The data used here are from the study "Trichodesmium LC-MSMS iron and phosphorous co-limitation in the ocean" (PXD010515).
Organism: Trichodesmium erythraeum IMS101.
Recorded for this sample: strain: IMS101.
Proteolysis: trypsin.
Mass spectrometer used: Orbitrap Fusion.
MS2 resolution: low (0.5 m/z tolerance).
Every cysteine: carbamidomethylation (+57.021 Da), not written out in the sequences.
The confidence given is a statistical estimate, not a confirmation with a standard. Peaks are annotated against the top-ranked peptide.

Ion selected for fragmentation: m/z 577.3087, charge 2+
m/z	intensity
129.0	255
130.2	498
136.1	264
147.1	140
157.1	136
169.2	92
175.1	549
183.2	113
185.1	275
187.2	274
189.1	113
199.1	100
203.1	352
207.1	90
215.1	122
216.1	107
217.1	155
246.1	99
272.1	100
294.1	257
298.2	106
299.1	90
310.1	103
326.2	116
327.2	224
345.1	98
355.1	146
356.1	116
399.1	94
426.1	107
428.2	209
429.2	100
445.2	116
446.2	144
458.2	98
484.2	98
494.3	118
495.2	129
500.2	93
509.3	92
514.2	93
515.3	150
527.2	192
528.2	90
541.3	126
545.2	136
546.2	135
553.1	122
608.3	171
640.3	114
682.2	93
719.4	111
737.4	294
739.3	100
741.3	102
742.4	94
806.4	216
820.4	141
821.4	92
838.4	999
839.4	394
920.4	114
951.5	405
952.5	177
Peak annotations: 147.1 (y1 +K) | 294.1 (y2 +F) | 494.3 (y4 +TV) | 608.3 (y5 +N) | 737.4 (y6 +E) | 838.4 (y7 +T) | 951.5 (y8 +I) | 203.1 (b2 +TT) | 129.0 (y1-H2O) | 820.4 (y7-H2O) | 185.1 (b2-H2O) | 298.2 (b3-H2O) | 175.1 (a2) | 839.4 (y7 13C) | 952.5 (y8 13C)
Possible peptides:
1. TTITENTVFK, near certain
Formula: C51H84N12O18
Precursor error: +0.2 ppm
Intensity explained: 42%
Cleavages seen: 7 of 9
Protein match: ATPase (AAA+ superfamily)-like (Tery_3115, Q10ZS6)
Location: 885-894
Protein's organism: Trichodesmium erythraeum
Precursor neutral mass: 1152.603 Da